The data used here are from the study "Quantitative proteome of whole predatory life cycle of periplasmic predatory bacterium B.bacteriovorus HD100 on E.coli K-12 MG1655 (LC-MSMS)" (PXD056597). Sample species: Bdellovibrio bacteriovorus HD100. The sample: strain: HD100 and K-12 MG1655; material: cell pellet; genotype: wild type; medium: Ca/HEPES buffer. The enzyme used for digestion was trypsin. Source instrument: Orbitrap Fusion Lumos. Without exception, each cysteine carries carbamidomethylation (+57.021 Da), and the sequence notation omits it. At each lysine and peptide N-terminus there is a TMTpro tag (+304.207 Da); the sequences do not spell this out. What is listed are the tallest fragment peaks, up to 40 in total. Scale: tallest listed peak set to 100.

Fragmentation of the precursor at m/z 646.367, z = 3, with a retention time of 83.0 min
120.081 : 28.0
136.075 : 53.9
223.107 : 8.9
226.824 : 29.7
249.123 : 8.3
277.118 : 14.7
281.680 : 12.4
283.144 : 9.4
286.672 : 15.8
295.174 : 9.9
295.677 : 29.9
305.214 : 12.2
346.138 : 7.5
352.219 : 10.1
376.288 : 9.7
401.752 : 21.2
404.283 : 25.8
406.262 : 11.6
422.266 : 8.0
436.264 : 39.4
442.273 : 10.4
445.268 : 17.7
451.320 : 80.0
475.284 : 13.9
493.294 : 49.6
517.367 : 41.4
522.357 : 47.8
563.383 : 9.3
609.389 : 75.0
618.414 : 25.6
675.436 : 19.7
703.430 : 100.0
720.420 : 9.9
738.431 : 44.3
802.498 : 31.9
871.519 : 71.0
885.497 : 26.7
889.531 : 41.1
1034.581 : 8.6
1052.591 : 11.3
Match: TSPIVSYFESAK
Estimated probability: 99%
Modified residues: only the fixed ones
From protein: Lipoprotein SmpA/OmlA domain-containing protein (Bd3069, Q6MIS9)
Protein positions: 145-156
Organism: Bdellovibrio bacteriovorus
Residues whose order the peaks leave open: P3-I4
Labelled peaks: 451.320 y1+, 522.357 y2+, 609.389 y3+, 738.431 y4+, 885.497 y5+, 406.262 b1+, 493.294 b2+, 703.430 b4+, 802.498 b5+, 889.531 b6+, 1052.591 b7+, 720.420 y4-H2O+, 475.284 b2-H2O+, 871.519 b6-H2O+, 1034.581 b7-H2O+, 675.436 a4+, 249.123 int. FE-CO, 277.118 int. FE, 120.081 Imm-F, 136.075 Imm-Y, 305.214 whole tag